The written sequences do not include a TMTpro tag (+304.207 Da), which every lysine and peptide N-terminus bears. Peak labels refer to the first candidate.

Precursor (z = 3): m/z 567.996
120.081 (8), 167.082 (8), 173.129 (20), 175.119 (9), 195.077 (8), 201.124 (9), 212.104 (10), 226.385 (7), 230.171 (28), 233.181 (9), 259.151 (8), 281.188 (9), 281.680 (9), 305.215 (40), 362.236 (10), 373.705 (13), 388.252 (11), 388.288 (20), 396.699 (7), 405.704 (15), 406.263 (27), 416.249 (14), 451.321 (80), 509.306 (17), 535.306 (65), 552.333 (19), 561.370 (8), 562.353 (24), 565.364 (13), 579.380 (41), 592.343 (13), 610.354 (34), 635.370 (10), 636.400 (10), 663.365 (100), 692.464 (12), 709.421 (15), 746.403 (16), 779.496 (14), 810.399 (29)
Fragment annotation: y1 451.321, y2 579.380, y3 692.464, y4 779.496, b1 406.263, b2 535.306, b3 663.365, b4 810.399, y2-H2O 561.370, y2-NH3 562.353, y2-NH3++ 281.680, b4-CH4SO 746.403, a3 635.370, internal-IS-CO 173.129, internal-IS 201.124, cleaved tag 305.215
Best match: TEQM[Oxidation]ISIQK
Probability: 0.99
PTMs: oxidation on M4
Elemental formula: C61[13C]14H130N14[15N]4O23S
Theoretical neutral mass: 1700.9628 Da
Explained intensity: 62%
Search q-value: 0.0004
Protein match: Ephexin-1 (Ngef, Q5BKC9)
Residues: 455-463
Species: Rattus norvegicus
Order taken from the database: none

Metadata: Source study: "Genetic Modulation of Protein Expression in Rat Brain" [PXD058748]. Sample organism: Rattus norvegicus. Experimental condition: material: whole brain. The digestion used trypsin. How were the spectra acquired? On Orbitrap Fusion, using HCD.